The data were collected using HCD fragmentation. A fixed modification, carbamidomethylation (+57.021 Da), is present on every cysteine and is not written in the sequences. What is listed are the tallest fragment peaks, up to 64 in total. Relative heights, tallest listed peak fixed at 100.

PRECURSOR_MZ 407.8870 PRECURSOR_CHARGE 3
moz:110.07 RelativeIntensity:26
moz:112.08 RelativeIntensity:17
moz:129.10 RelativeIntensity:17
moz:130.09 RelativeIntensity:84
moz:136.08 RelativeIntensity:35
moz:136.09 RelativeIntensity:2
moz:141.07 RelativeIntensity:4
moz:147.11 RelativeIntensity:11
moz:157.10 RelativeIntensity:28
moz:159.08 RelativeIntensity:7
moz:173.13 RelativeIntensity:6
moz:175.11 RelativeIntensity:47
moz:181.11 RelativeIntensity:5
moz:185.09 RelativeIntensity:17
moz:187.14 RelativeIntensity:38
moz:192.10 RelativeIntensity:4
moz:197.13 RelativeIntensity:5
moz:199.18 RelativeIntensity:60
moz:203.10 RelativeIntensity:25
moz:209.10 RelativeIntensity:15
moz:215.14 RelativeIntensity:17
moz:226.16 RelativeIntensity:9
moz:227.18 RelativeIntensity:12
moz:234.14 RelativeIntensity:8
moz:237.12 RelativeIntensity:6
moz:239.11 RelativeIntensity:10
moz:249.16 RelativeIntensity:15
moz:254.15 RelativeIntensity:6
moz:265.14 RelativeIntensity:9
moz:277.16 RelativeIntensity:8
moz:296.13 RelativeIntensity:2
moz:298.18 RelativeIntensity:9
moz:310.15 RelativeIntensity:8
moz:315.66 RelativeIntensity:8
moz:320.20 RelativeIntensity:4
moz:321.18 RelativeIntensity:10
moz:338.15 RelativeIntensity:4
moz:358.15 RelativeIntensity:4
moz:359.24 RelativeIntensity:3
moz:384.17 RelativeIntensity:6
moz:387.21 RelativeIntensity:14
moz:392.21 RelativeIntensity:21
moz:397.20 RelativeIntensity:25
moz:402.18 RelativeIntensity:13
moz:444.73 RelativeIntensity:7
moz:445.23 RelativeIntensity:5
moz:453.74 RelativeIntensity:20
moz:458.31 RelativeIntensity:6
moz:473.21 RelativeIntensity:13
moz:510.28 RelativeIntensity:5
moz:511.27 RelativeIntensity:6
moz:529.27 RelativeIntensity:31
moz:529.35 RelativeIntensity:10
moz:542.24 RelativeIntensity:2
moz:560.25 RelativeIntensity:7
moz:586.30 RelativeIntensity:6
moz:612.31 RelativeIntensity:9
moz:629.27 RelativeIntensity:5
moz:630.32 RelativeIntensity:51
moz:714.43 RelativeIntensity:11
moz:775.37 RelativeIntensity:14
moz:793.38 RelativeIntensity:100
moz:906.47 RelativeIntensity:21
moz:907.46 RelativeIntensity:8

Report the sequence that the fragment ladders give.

A neutral mass of 1220.639 Da follows from the precursor at m/z 407.8870 with charge 3+.

From a start of water plus a proton (19.018), the y ions read from the C-terminal end:
y1 147.11: +128.09 = K
y2 234.14: +87.03 = S
y3 321.18: +87.04 = S
y4 392.21: +71.03 = A
y5 529.27: +137.06 = H
y6 630.32: +101.05 = T
y7 793.38: +163.06 = Y
y8 906.47: +113.09 = L/I
Mass difference, last y ion to MH+: 315.18 = residues left unassigned

Reading, N- to C-terminus: <gap 315.18>LYTHASSK (unresolved stretches are given as masses). L = Leu or Ile.

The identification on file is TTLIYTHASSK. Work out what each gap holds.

315.18 Da is TTL, whose residues add up to 315.179.
Total: 1220.640 Da calculated, 1220.639 Da from the precursor.

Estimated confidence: 99%
Fragment annotation:
ion	m/z
immonium H	110.07
y1-H2O	129.10
y1-NH3	130.09
immonium Y	136.08
int(AS-H2O)	141.07
y1	147.11
int(AS)	159.08
a2	175.11
int(HA-CO)	181.11
b2-H2O	185.09
int(TL-CO)	187.14
int(TL-H2O)	197.13
int(LI-CO)	199.18
b2	203.10
int(HA)	209.10
int(TL)	215.14
int(LI)	227.18
y2	234.14
int(TH)	239.11
int(IY-CO)	249.16
y5++	265.14
int(IY)	277.16
int(HAS)	296.13
b3-H2O	298.18
int(THA)	310.15
y6++	315.66
y3	321.18
int(YTH-H2O)	384.17
y4	392.21
y7++	397.20
int(YTH)	402.18
y8-H2O++	444.73
y8-NH3++	445.23
y8++	453.74
int(YTHA)	473.21
y9++	510.28
y5-H2O	511.27
y5	529.27
y6-H2O	612.31
y6	630.32
y7-H2O	775.37
y7	793.38
y8	906.47